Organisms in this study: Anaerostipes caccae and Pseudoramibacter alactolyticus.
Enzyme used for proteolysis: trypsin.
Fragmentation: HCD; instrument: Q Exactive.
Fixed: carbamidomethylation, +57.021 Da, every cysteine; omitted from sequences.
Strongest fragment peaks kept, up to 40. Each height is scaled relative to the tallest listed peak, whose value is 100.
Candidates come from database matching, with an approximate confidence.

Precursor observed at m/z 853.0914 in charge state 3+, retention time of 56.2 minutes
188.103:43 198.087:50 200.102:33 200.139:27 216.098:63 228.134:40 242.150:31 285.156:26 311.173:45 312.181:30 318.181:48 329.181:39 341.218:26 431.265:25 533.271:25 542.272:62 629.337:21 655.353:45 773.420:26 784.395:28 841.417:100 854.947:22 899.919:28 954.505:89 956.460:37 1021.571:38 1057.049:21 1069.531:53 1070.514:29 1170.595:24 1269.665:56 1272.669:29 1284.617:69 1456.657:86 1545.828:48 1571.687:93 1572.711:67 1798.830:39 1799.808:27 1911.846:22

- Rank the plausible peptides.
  {"NTIGFILNIDGDNTDLGELTEHR": 0.99}

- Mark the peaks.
  312.181 is y2, 542.272 is y4, 655.353 is y5, 784.395 is y6, 841.417 is y7, 954.505 is y8, 1069.531 is y9, 1170.595 is y10, 1284.617 is y11, 1456.657 is y13, 1571.687 is y14, 1798.830 is y16, 899.919 is y16^2, 956.460 is y17^2, 216.098 is b2, 329.181 is b3, 533.271 is b5, 198.087 is b2-18, 311.173 is b3-18, 629.337 is b6-17, 188.103 is a2, 200.139 is internal LN-28, 228.134 is internal LN, 318.181 is internal IGF, 341.218 is internal ILN, 431.265 is internal IGFI

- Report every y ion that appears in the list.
  y2, y4, y5, y6, y7, y8, y9, y10, y11, y13, y14, y16 and y17.